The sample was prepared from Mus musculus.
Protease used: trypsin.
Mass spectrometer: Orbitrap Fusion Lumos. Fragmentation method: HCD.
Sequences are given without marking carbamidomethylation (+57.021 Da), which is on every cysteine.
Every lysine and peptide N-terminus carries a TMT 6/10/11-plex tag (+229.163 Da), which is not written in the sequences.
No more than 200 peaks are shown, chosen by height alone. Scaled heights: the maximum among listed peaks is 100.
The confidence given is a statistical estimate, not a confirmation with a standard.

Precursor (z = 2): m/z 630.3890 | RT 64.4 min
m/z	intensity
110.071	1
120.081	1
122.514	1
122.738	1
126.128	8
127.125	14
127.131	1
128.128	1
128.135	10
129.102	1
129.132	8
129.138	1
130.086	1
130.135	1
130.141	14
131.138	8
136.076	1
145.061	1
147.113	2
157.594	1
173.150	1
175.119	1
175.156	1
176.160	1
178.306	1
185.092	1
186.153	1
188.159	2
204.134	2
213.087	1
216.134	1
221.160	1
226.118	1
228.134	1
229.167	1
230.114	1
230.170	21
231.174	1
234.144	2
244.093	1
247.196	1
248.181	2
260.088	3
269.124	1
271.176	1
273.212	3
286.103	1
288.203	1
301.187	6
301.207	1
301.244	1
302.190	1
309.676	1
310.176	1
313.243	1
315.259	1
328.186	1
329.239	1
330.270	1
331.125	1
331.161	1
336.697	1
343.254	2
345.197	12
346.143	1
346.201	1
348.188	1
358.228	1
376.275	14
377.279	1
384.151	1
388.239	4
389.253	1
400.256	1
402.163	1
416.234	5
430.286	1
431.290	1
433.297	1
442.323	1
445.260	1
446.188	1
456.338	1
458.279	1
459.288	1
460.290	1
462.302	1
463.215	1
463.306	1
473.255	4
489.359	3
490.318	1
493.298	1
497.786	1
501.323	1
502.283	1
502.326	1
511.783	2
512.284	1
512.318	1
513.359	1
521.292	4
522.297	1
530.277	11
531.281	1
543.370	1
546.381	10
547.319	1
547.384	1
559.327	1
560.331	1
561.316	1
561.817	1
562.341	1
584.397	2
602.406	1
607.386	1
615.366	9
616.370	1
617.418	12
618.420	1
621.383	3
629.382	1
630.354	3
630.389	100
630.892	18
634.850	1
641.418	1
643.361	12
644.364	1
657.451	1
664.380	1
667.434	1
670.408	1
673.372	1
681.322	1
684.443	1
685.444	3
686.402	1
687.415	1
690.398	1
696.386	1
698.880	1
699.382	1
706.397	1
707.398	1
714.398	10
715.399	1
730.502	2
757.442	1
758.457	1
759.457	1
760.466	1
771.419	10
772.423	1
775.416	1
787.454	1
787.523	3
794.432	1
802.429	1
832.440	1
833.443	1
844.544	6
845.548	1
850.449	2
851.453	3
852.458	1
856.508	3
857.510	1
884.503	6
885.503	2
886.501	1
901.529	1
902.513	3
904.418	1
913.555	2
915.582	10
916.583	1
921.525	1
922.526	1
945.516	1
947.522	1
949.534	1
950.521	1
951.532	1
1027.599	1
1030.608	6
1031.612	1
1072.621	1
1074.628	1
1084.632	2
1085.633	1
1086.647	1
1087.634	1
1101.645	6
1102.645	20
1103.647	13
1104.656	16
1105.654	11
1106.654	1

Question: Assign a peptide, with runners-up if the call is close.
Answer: DAGGIAGLK
Probability correct: 0.99

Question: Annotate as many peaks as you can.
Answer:
* 126.128 = reporter ion
* 127.125 = reporter ion
* 127.131 = reporter ion
* 128.128 = reporter ion
* 128.135 = reporter ion
* 129.132 = reporter ion
* 129.138 = reporter ion
* 130.135 = reporter ion
* 130.141 = reporter ion
* 131.138 = reporter ion
* 228.134 = int. GGI
* 230.170 = whole tag
* 231.174 = whole tag isotope
* 345.197 = b1
* 346.201 = b1 isotope
* 376.275 = y1
* 377.279 = y1 isotope
* 388.239 = a2
* 416.234 = b2
* 445.260 = a3
* 473.255 = b3
* 489.359 = y2
* 502.283 = a4
* 530.277 = b4
* 531.281 = b4 isotope
* 546.381 = y3
* 547.384 = y3 isotope
* 615.366 = a5
* 616.370 = a5 isotope
* 617.418 = y4
* 618.420 = y4 isotope
* 621.383 = precursor-H2O 2+
* 630.389 = precursor 2+
* 630.892 = precursor 2+ isotope
* 643.361 = b5
* 644.364 = b5 isotope
* 686.402 = a6
* 696.386 = b6-H2O
* 714.398 = b6
* 715.399 = b6 isotope
* 730.502 = y5
* 771.419 = b7
* 772.423 = b7 isotope
* 787.523 = y6
* 844.544 = y7
* 845.548 = y7 isotope
* 856.508 = a8
* 857.510 = a8 isotope
* 884.503 = b8
* 885.503 = b8 isotope
* 886.501 = b8 2nd isotope
* 915.582 = y8
* 916.583 = y8 isotope

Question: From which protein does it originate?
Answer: Amino acid transporter heavy chain SLC3A2 (Slc3a2, P10852), residues 130 to 138.

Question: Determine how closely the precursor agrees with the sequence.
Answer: Theory gives m/z 630.3898; the error is then -1.3 ppm.

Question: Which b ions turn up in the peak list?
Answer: b1, b2, b3, b4, b5, b6, b7 and b8.